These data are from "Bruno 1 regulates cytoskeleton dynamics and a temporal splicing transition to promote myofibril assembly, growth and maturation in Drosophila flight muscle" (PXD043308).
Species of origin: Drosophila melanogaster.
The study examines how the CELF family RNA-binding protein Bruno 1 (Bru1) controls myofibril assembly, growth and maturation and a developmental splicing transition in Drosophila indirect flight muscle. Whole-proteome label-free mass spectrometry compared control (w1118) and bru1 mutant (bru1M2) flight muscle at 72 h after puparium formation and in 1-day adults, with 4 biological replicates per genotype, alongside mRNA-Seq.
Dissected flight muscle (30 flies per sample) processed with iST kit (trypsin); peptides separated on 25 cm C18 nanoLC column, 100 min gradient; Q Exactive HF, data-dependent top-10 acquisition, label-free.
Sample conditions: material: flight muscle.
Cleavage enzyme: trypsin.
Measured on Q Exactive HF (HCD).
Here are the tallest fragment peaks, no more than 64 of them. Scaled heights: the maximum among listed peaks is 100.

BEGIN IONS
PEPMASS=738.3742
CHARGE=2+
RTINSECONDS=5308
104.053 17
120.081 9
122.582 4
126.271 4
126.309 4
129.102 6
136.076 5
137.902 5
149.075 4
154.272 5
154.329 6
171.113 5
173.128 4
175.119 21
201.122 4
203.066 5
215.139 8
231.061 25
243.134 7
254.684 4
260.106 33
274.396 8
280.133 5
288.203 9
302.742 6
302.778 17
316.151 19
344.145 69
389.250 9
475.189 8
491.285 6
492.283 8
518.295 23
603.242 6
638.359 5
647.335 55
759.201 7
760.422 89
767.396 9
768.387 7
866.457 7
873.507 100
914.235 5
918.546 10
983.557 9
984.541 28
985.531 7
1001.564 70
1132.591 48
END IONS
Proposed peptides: {"DDIMQLIEETLR": "99%"}
Modified residues: none
Elemental formula: C62H106N16O23S
Monoisotopic mass: 1474.7337 Da
Precursor mass error: +0.1 ppm
Explained intensity: 80%
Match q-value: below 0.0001
From protein: Aspartyl-tRNA synthetase, mitochondrial, isoform D (AspRS-m, M9PDL2)
Residues: 703-714
Organism: Drosophila melanogaster
Fragment assignments: 104.05: immonium M; 175.12: y1; 203.07: a2; 215.14: int(TL); 231.06: b2; 243.13: int(IE); 260.11: int(MQ); 288.20: y2; 316.15: a3; 344.15: b3; 389.25: y3; 475.19: b4; 492.28: y8-H2O 2+; 518.30: y4; 603.24: b5; 647.34: y5; 760.42: y6; 873.51: y7; 983.56: y8-H2O; 984.54: y8-NH3; 1001.56: y8; 1132.59: y9